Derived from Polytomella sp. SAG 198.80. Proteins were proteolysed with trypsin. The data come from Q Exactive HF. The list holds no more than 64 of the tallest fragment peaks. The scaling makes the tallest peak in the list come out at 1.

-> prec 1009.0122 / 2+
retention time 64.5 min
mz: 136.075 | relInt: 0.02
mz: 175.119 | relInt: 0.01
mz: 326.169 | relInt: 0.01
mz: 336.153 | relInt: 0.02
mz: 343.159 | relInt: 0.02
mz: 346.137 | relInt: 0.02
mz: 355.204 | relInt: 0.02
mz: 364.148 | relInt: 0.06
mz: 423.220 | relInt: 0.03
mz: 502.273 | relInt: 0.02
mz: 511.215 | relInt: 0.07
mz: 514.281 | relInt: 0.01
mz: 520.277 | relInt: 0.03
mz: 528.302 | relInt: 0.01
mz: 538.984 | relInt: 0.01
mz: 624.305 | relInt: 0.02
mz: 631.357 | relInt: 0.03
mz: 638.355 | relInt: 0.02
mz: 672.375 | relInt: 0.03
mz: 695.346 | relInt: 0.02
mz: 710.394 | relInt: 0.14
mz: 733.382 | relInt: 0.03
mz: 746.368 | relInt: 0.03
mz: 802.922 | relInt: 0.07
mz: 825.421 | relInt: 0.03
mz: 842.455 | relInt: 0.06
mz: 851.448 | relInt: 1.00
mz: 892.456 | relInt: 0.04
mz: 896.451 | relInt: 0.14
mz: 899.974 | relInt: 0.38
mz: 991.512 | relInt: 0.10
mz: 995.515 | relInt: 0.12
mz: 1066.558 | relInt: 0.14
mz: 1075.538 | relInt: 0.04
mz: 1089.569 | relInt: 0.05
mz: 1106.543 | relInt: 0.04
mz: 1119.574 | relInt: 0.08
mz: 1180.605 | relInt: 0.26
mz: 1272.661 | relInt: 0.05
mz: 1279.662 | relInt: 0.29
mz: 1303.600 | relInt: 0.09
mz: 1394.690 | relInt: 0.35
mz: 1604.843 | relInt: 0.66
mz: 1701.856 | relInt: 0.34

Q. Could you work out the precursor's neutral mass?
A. The value is 2016.010 Da, the product of (m/z − 1.00728) and 2.

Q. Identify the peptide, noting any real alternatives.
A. MSPPPLDVNAVADLFFQR
Assignment confidence: secure
Other contenders: none found

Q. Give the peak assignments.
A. 175.119 = y1 | 710.394 = y5 | 825.421 = y6 | 896.451 = y7 | 995.515 = y8 | 1066.558 = y9 | 1180.605 = y10 | 1279.662 = y11 | 1394.690 = y12 | 1604.843 = y14 | 802.922 = y14++ | 1701.856 = y15 | 851.448 = y15++ | 899.974 = y16++ | 842.455 = y15-H2O++ | 326.169 = internal-PLD | 423.220 = internal-PPLD | 520.277 = internal-PPPLD

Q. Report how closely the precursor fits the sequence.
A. The deviation from the calculated m/z of 1009.0142 is -2.0 ppm.

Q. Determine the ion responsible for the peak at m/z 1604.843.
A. m/z 1604.843 is assigned as y14, that is, the last 14 residues (PLDVNAVADLFFQR), charge 1+.